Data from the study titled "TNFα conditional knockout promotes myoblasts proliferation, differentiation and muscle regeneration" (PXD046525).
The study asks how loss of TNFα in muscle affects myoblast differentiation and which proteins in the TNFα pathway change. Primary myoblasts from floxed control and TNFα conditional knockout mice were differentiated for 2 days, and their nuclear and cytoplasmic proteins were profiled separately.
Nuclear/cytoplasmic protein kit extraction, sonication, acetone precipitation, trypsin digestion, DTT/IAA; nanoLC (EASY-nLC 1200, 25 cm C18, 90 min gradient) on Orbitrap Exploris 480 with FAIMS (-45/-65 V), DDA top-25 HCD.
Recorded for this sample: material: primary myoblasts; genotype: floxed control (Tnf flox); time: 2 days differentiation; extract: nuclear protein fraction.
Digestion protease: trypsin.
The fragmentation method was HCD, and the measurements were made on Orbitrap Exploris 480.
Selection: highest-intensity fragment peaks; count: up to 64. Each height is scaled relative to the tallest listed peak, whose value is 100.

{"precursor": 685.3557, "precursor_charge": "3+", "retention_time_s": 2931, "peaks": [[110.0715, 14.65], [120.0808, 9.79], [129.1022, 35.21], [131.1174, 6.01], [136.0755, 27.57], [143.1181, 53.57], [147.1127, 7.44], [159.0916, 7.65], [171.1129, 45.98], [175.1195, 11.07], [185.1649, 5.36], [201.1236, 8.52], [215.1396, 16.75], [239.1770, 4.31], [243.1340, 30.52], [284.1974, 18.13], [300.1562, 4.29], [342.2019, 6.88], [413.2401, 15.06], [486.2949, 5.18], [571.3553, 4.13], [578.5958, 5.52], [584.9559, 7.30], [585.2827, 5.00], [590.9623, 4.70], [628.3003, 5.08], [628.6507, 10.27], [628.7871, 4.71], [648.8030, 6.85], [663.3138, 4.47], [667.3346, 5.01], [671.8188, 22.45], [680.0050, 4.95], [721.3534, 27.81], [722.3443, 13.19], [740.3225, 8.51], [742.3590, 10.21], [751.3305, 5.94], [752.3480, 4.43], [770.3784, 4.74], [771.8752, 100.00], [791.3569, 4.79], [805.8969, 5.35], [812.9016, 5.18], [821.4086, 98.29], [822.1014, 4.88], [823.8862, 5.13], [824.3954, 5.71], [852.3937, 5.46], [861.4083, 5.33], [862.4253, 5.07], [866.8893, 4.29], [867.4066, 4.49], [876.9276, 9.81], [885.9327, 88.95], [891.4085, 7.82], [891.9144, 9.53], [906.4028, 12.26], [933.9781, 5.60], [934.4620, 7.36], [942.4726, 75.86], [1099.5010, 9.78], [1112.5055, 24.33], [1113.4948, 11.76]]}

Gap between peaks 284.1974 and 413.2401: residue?
Delta = 129.0427; match: glutamate (E) (residue mass 129.0426).

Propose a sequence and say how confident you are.
AVLEVTVSRPGGHVC(cam)WMR
Match confidence: almost certain, 99%

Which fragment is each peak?
mz,ion
110.0715,immonium H
143.1181,a2
159.0916,immonium W
171.1129,b2
175.1195,y1
201.1236,int. VT
215.1396,int. LE-CO
243.1340,int. LE
284.1974,b3
342.2019,int. VLE
413.2401,b4
628.3003,y10^2
628.6507,y16^3
671.8188,y11^2
721.3534,y12^2
771.8752,y13^2
812.9016,y14-NH3^2
821.4086,y14^2
876.9276,y15-H2O^2
885.9327,y15^2
942.4726,y16^2
1099.5010,y9